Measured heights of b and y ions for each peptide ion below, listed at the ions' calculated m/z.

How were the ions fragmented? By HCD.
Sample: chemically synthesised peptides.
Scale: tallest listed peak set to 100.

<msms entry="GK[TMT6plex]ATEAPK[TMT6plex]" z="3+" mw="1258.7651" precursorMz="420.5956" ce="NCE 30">
<mz>237.168 243.666 272.686 294.189 358.711 376.276 394.229 415.287 473.328 486.324 544.366 587.371 673.408 716.414 787.451</mz>
<y>51 1 4 3 1 32 4 23 100 27 16 6 10 9 6</y>
<assignment>"y(2)^2+" "b(3)^2+" "y(3)^2+" "b(4)^2+" "b(5)^2+" "y(1)" "b(6)^2+" "b(2)" "y(2)" "b(3)" "y(3)" "b(4)" "y(4)" "b(5)" "b(6)"</assignment>
</msms>

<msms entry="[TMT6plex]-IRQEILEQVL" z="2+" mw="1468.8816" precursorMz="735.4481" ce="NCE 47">
<mz>132.102 231.170 343.254 435.274 491.816 499.355 556.337 620.367 627.414 714.440 756.457 869.541 982.625 1111.667 1239.726</mz>
<y>32 64 79 89 68 43 71 14 11 14 100 39 25 39 7</y>
<assignment>"y(1)" "y(2)" "b(1)" "b(5)^2+" "b(6)^2+" "b(2)" "b(7)^2+" "b(8)^2+" "b(3)" "y(6)" "b(4)" "b(5)" "b(6)" "b(7)" "b(8)"</assignment>
</msms>

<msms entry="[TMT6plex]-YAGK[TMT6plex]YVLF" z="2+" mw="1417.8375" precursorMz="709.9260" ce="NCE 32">
<mz>166.086 279.170 393.234 439.779 464.271 521.310 570.845 627.387 878.550 898.560 955.581 1026.619 1041.613 1140.682</mz>
<y>4 3 17 11 10 38 100 83 2 3 12 19 2 2</y>
<assignment>"y(1)" "y(2)" "b(1)" "b(4)^2+" "b(2)" "b(5)^2+" "b(6)^2+" "b(7)^2+" "b(4)" "y(5)" "y(6)" "y(7)" "b(5)" "b(6)"</assignment>
</msms>

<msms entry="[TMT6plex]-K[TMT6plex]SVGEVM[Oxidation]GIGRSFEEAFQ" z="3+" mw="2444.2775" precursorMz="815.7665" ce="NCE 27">
<mz>147.076 294.145 365.182 387.268 480.300 529.834 603.352 631.863 688.405 912.016 976.537 1041.059 1070.490 1076.577 1150.111 1240.596</mz>
<y>100 61 9 13 17 22 17 4 17 9 13 26 9 78 74 9</y>
<assignment>"y(1)" "y(2)" "y(3)" "b(3)^2+" "b(5)^2+" "b(6)^2+" "b(7)^2+" "b(8)^2+" "b(9)^2+" "b(13)^2+" "b(14)^2+" "b(15)^2+" "y(9)" "b(16)^2+" "b(17)^2+" "y(11)"</assignment>
</msms>

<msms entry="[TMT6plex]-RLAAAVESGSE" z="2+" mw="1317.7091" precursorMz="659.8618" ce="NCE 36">
<mz>148.060 235.092 292.114 356.737 379.146 386.271 406.271 470.793 499.355 508.189 514.309 542.819 570.393 586.335 607.257 641.430 712.467 811.535 940.578 1027.610 1084.631 1171.663</mz>
<y>39 53 10 22 12 8 33 100 1 4 45 57 5 42 1 7 20 15 22 6 9 2</y>
<assignment>"y(1)" "y(2)" "y(3)" "b(5)^2+" "y(4)" "b(1)" "b(6)^2+" "b(7)^2+" "b(2)" "y(5)" "b(8)^2+" "b(9)^2+" "b(3)" "b(10)^2+" "y(6)" "b(4)" "b(5)" "b(6)" "b(7)" "b(8)" "b(9)" "b(10)"</assignment>
</msms>

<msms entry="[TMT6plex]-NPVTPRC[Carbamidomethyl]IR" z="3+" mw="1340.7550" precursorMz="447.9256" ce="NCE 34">
<mz>175.119 288.203 344.213 351.197 401.721 441.266 499.782 527.787 540.334 584.329 641.382 701.388</mz>
<y>23 4 100 10 2 8 34 9 18 9 8 2</y>
<assignment>"y(1)" "y(2)" "b(1)" "y(5)^2+" "y(6)^2+" "b(2)" "y(8)^2+" "b(7)^2+" "b(3)" "b(8)^2+" "b(4)" "y(5)"</assignment>
</msms>